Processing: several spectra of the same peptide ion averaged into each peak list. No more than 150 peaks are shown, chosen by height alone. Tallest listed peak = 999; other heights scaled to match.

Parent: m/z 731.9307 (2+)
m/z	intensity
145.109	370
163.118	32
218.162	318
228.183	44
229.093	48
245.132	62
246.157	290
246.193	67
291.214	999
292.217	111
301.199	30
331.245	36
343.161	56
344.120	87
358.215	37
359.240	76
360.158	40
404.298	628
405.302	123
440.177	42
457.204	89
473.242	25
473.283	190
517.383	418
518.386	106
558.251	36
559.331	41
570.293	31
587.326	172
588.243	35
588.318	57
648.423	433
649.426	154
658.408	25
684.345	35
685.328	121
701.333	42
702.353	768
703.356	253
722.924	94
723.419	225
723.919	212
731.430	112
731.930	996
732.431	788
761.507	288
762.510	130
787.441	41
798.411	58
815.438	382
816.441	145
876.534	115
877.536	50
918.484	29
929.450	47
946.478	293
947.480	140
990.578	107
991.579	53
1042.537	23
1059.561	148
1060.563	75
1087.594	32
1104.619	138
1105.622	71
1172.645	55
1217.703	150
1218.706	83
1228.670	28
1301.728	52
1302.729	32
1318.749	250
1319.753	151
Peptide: [+144.1021]-TLNNDIMLIK[+144.1021] (99%)
PTMs: an iTRAQ 4-plex tag on the N-terminus and an iTRAQ 4-plex tag on K10
Order not fixed by the main ion series: none
Identified fragments:
  145.109 intact tag
  218.162 a(1)
  229.093 int. NN
  245.132 int. IM
  246.157 b(1)
  291.214 y(1)
  292.217 y(1) M+1
  331.245 a(2)
  343.161 int. NDI
  344.120 int. NND
  358.215 int. IML
  359.240 b(2)
  360.158 int. DIM
  404.298 y(2)
  405.302 y(2) M+1
  457.204 int. LNND
  473.242 int. DIML
  473.283 b(3)
  517.383 y(3)
  518.386 y(3) M+1
  559.331 a(4)
  587.326 b(4)
  648.423 y(4)
  649.426 y(4) M+1
  684.345 b(5)-18
  685.328 b(5)-17
  702.353 b(5)
  703.356 b(5) M+1
  722.924 p-18(2+)
  723.419 p-17(2+)
  723.919 p-17(2+) M+1
  731.930 p(2+)
  732.431 p(2+) M+1
  761.507 y(5)
  762.510 y(5) M+1
  787.441 a(6)
  798.411 b(6)-17
  815.438 b(6)
  816.441 b(6) M+1
  876.534 y(6)
  877.536 y(6) M+1
  918.484 a(7)
  929.450 b(7)-17
  946.478 b(7)
  947.480 b(7) M+1
  990.578 y(7)
  991.579 y(7) M+1
  1042.537 b(8)-17
  1059.561 b(8)
  1060.563 b(8) M+1
  1087.594 y(8)-17
  1104.619 y(8)
  1105.622 y(8) M+1
  1172.645 b(9)
  1217.703 y(9)
  1218.706 y(9) M+1

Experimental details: The sample material stems from Plasmodium falciparum. Fragmentation: HCD.